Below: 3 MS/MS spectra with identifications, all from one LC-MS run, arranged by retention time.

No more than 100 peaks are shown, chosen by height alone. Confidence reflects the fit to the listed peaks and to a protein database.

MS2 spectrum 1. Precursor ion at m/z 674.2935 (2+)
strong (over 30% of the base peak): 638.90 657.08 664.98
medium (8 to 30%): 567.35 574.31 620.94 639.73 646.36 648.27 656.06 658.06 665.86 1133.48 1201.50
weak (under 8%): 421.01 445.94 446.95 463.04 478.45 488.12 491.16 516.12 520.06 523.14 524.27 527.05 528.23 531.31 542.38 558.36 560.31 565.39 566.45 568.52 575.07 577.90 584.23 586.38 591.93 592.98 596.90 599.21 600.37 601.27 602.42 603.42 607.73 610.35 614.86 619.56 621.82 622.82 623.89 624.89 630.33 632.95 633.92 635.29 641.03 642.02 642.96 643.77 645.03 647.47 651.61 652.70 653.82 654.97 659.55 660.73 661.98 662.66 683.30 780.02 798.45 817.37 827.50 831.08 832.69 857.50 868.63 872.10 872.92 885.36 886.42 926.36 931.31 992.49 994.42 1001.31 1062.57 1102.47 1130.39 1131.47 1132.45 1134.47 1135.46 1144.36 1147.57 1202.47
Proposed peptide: SLSENFAHDEAQ - very high, 99%
PTMs: none
Elemental formula: C56H82N16O23
Bond coverage: 6 of 11
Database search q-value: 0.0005
Order taken from the database: S1-L2, S3-E4, F6-A7, D9-A11
Peaks accounted for: 664.98 [precursor-H2O^2+] | 1201.50 [b11] | 574.31 [y10^2+] | 1202.47 [b11 iso1] | 931.31 [y8] | 817.37 [y7] | 599.21 [y5] | 886.42 [b8] | 531.31 [b5]

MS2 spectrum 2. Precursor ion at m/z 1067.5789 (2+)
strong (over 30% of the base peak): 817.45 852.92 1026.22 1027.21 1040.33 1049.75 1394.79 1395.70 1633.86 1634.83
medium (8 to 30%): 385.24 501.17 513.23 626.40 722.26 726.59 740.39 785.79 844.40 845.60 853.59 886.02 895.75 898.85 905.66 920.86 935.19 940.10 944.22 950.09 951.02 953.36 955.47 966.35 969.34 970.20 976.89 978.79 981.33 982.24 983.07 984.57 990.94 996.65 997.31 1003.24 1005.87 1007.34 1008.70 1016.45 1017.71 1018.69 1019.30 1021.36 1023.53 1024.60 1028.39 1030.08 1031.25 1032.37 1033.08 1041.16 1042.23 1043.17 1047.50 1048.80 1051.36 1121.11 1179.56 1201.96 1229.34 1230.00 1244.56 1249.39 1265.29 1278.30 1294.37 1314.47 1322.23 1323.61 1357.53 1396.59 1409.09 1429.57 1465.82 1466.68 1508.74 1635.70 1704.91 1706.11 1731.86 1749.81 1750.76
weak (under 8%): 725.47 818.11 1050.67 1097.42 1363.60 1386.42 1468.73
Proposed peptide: ATSVAAPAAPSGAEEVVLQPIR - very high, 99%
PTMs: none
Elemental formula: C93H156N26O31
Bond coverage: 8 of 21
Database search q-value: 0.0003
Order taken from the database: A1-A5, P7-A8, P10-V16, P20-R22
Peaks accounted for: 1394.79 [y13] | 1633.86 [y16] | 1634.83 [y16 iso1] | 817.45 [y16^2+] | 1395.70 [y13 iso1] | 852.92 [y17^2+] | 722.26 [b9-H2O] | 1749.81 [b19] | 1465.82 [y14] | 385.24 [y3] | 1704.91 [y17] | 740.39 [b9] | 1508.74 [b17] | 981.33 [b12 or y20^2+] | 1731.86 [b19-H2O] | 1750.76 [b19 iso1] | 626.40 [y5] | 501.17 [b6] | 513.23 [y4] | 1466.68 [y14 iso1] | 725.47 [y6]

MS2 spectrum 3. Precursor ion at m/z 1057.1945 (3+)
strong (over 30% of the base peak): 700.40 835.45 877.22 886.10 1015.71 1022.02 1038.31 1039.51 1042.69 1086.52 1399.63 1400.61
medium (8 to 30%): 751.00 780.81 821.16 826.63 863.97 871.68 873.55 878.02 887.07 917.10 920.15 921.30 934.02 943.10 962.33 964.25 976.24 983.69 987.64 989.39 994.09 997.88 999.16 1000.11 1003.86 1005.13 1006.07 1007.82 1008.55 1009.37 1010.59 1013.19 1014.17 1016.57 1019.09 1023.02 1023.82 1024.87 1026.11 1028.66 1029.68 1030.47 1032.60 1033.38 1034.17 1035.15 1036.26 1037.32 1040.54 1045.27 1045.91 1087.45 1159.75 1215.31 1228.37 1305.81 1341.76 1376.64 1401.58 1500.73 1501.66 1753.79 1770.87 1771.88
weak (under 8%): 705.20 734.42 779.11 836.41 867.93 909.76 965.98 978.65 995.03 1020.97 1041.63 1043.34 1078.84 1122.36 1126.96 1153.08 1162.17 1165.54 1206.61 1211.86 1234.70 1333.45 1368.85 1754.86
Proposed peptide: QHAFPILSDSSPLYLTPSEPAALTAEEER - very high, 99%
PTMs: none
Elemental formula: C141H217N35O48
Bond coverage: 9 of 28
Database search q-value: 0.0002
Order taken from the database: Q1-D9, P12-Y14, P17-E19, T24-R29
Peaks accounted for: 1399.63 [y13] | 886.10 [b16^2+] | 1400.61 [y13 iso1] | 835.45 [b15^2+] | 1086.52 [y10] | 700.40 [y13^2+] | 1042.69 [b19^2+] | 751.00 [y14^2+] | 1500.73 [y14] | 989.39 [y9] | 1501.66 [y14 iso1] | 1087.45 [y10 iso1] | 1771.88 [b16 iso1] | 994.09 [y18^2+] | 1009.37 [b9] | 1770.87 [b16] | 1376.64 [b13-NH3] | 779.11 [b14^2+] | 1162.17 [b22^2+] | 734.42 [y6] | 1165.54 [b11-H2O] | 1153.08 [b22-H2O^2+]

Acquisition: Digested with trypsin. MS2 fragmentation method: CID. Expect fragment mass errors of up to 0.5 m/z.